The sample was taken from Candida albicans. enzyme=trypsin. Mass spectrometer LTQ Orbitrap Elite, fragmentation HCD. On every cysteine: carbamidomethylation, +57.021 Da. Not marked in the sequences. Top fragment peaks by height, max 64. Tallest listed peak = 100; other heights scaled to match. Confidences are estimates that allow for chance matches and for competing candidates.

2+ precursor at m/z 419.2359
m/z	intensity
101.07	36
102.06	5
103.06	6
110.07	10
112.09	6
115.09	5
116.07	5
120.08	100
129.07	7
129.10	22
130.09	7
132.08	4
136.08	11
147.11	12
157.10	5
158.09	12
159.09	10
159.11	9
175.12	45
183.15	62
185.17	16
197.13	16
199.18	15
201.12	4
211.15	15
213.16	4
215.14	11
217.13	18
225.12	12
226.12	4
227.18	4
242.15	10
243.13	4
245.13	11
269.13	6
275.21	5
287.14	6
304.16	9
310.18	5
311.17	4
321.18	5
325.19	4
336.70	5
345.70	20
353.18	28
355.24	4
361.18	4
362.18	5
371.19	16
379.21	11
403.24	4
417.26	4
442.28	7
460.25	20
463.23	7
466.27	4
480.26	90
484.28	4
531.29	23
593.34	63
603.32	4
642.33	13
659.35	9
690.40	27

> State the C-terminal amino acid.
Arginine, i.e. R.

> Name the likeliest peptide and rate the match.
FPITGFR [0.99]

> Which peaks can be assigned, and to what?
120.08 imm F; 480.26 y4; 593.34 y5; 183.15 internal PI-CO; 175.12 y1; 690.40 y6; 345.70 y6²⁺; 217.13 a2; 197.13 internal IT-H2O; 211.15 internal PI; 158.09 y1-NH3; 245.13 b2; 215.14 internal IT; 379.21 y3; 463.23 y4-NH3; 112.09 imm R-NH3; 336.70 y6-H2O²⁺; 362.18 y3-NH3

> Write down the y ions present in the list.
y1, y3, y4, y5 and y6.

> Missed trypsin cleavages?
Zero.